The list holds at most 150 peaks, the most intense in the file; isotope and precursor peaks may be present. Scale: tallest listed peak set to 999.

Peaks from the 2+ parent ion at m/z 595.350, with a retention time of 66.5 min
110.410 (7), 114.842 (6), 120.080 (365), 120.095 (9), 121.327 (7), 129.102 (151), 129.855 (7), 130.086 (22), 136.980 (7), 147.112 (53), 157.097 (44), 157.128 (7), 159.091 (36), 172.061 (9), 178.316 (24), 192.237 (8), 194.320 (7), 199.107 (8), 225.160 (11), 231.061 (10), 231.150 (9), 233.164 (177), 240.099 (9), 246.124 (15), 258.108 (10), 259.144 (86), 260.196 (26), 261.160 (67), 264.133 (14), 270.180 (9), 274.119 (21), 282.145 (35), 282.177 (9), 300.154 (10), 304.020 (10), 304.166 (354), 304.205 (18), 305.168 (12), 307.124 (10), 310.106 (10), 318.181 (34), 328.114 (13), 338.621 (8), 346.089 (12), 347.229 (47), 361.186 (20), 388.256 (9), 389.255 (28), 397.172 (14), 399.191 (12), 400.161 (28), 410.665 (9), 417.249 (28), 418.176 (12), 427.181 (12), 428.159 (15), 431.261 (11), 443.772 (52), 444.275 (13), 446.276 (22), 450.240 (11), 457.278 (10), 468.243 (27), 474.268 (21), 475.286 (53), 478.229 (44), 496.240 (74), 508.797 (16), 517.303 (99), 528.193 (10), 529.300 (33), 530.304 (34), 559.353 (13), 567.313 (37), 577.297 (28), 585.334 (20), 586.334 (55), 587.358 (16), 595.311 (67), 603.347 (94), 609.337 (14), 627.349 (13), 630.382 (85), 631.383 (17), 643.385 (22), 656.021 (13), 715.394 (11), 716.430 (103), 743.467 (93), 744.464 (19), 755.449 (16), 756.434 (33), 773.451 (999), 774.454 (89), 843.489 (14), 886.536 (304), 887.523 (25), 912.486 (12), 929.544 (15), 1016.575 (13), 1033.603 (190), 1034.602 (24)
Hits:
1. GVFLGLQQSLK (prob. 99%)
Molecular formula: C55H92N14O15; Monoisotopic mass: 1188.6867 Da; Neutral mass: 1188.685 Da; Stretches of unproven order: G1-V2
Fragment annotation: imm F = 120.080 | a2+ = 129.102 | y1-NH3+ = 130.086 | y1+ = 147.112 | b2+ = 157.097 | internal FL-CO = 233.164 | y2+ = 260.196 | internal FL = 261.160 | b3+ = 304.166 | b3+ isotope = 305.168 | internal FLG = 318.181 | y3+ = 347.229 | a4+ = 389.255 | b4+ = 417.249 | y8++ = 443.772 | y8++ isotope = 444.275 | a5+ = 446.276 | y4-H2O+ = 457.278 | b5+ = 474.268 | y4+ = 475.286 | y9-NH3++ = 508.797 | y9++ = 517.303 | y5-H2O+ = 585.334 | b6+ = 587.358 | y5+ = 603.347 | y6+ = 716.430 | y7-H2O+ = 755.449 | y7+ = 773.451 | y7+ isotope = 774.454 | y8+ = 886.536 | b9-H2O+ = 912.486 | y9-NH3+ = 1016.575 | y9+ = 1033.603 | y9+ isotope = 1034.602

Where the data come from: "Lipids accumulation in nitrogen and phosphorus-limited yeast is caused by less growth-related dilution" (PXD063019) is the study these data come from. The study's record names Yarrowia lipolytica and Rhodotorula toruloides. The sample: strain: IFO0880; material: cells; method: label-free data-dependent acquisition, Orbitrap Fusion Lumos. Cleaved with trypsin. Fragmentation = HCD.